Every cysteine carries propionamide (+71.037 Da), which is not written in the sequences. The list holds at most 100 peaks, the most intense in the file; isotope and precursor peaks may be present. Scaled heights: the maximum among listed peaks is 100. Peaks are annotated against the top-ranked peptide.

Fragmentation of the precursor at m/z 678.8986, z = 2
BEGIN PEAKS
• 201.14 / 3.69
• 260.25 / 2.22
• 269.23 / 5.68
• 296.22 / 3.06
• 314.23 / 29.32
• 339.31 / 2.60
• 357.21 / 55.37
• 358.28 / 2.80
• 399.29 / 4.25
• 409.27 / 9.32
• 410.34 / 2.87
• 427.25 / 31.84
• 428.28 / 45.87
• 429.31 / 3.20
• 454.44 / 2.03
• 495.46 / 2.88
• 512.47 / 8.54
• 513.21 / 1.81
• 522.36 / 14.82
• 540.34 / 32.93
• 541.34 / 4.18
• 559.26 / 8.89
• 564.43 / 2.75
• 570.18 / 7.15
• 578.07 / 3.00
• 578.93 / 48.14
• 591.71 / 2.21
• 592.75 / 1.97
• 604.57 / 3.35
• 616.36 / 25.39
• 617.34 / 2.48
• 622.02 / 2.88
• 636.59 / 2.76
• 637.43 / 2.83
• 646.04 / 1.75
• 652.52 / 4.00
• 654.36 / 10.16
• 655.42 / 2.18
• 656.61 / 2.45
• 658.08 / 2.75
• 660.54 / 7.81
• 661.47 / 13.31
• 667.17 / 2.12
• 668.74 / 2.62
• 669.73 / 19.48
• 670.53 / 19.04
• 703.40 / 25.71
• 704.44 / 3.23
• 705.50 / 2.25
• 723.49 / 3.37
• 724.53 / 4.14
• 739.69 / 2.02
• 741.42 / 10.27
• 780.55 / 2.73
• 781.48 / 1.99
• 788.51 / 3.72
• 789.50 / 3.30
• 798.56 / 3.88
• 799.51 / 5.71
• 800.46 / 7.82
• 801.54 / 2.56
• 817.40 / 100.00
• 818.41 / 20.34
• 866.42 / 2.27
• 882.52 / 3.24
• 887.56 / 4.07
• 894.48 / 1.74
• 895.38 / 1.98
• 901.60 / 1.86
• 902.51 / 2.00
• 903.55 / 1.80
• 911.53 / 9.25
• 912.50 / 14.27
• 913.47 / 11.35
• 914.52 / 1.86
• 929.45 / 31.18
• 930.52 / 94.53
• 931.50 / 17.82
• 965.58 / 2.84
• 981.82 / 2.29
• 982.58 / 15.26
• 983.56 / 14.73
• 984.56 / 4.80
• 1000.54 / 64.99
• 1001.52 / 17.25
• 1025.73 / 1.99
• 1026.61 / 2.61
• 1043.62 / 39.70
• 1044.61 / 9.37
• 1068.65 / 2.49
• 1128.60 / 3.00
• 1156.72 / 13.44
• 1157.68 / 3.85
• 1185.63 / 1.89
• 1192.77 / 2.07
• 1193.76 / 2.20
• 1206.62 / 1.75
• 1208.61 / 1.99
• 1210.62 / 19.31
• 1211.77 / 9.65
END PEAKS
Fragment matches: b2 (201.14) | y2 (260.25) | b3-H2O (296.22) | b3 (314.23) | y3-H2O (339.31) | y3 (357.21) | y3 M+1 (358.28) | a4 (399.29) | b4-H2O (409.27) | b4 (427.25) | y4 (428.28) | y4 M+1 (429.31) | b5-H2O (522.36) | b5 (540.34) | y5 (559.26) | y11 2+ (578.93) | y6 (616.36) | y6 M+1 (617.34) | b6-NH3 (637.43) | b6 (654.36) | b6 M+1 (655.42) | precursor-H2O 2+ (669.73) | y7 (703.40) | y7 M+1 (704.44) | b7-H2O (723.49) | b7 (741.42) | b8 (798.56) | y8-NH3 (800.46) | y8-NH3 M+1 (801.54) | y8 (817.40) | y8 M+1 (818.41) | b9-H2O (911.53) | b9-NH3 or y9-H2O (912.50) | b9 (929.45) | y9 (930.52) | y9 M+1 (931.50) | b10-H2O (982.58) | b10 (1000.54) | b10 M+1 (1001.52) | y10-NH3 (1026.61) | y10 (1043.62) | y10 M+1 (1044.61) | y11 (1156.72) | y11 M+1 (1157.68) | b12 (1210.62) | b12 M+1 (1211.77)
Proposed sequence: SLLLINSGMAPLK
Confidence: near certain, 99%
Modifications: none | Chemical formula: C61H109N15O17S | Theoretical neutral mass: 1355.7847 Da | Mass error: -1.5 ppm | Share of listed intensity explained: 81% | Bonds covered: 11 of 12 | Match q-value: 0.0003

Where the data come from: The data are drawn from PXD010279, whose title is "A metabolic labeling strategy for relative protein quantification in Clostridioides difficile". Taxon: Clostridioides difficile 630. The study establishes 15N metabolic labeling for relative protein quantification in Clostridioides difficile 630Δerm. Cytosolic proteomes of cells grown in complex medium (BHI) and two minimal media (CDMM, CDCM), harvested in late exponential and early stationary phase in biological triplicates, were spiked with a 15N-labelled heavy standard and compared with label-free quantification (NSAF, LFQ). Sample details: strain: 630Δerm; material: cells; extract: cytosolic protein fraction; medium: brain heart infusion (BHI) complex medium; time: late exponential phase; internal standard: 15N-labelled cells grown on 15N-CDCM. Digestion of the proteins employed trypsin. Fragmentation: CID; instrument: LTQ Orbitrap Velos. The fragment scans are low resolution (about ±0.5 m/z).